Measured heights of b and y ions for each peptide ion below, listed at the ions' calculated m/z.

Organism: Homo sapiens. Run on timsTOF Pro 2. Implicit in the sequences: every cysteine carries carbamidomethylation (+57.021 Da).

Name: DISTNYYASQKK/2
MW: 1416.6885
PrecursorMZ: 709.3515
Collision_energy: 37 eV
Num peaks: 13
275.208 543 y2
316.150 487 b3
403.266 456 y3
417.198 683 b4
490.298 331 y4
561.336 792 y5
694.304 569 b6
724.399 994 y6
887.462 973 y7
1001.505 999 y8
1102.553 600 y9
1143.495 248 b10
1189.585 870 y10

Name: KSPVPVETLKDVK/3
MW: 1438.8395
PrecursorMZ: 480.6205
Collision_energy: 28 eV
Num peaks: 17
352.221 609 y6^2
361.208 303 y3
412.255 605 b4
489.303 307 y4
514.803 493 y9^2
540.327 46 b10^2
597.840 427 b11^2
602.387 435 y5
608.377 452 b6
612.864 692 y11^2
647.374 999 b12^2
656.380 639 y12^2
703.435 572 y6
737.419 87 b7
832.477 597 y7
931.546 614 y8
1028.599 477 y9

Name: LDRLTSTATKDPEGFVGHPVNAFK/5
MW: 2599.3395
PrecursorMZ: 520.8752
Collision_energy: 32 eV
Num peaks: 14
294.181 559 y2
365.218 710 y3
385.219 691 b3
406.724 911 y7^2
435.235 999 y8^2
498.303 867 b4
586.814 672 y11^2
675.382 415 y6
699.862 817 y13^2
743.381 371 b14^2
787.431 748 b7
858.468 534 b8
869.463 710 y8
1202.638 578 b11

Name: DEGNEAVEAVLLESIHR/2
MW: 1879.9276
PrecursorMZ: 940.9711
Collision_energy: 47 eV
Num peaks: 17
416.141 943 b4
512.294 562 y4
545.184 923 b5
616.221 950 b6
641.337 354 y5
715.289 631 b7
754.421 305 y6
844.332 999 b8
867.505 562 y7
915.369 888 b9
966.573 763 y8
1014.437 500 b10
1037.610 389 y9
1127.521 583 b11
1166.653 506 y10
1265.721 583 y11
1336.758 534 y12

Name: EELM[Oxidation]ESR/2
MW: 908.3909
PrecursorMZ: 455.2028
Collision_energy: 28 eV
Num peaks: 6
259.092 373 b2
262.151 539 y2
391.194 737 y3
538.229 800 y4
651.313 999 y5
780.356 247 y6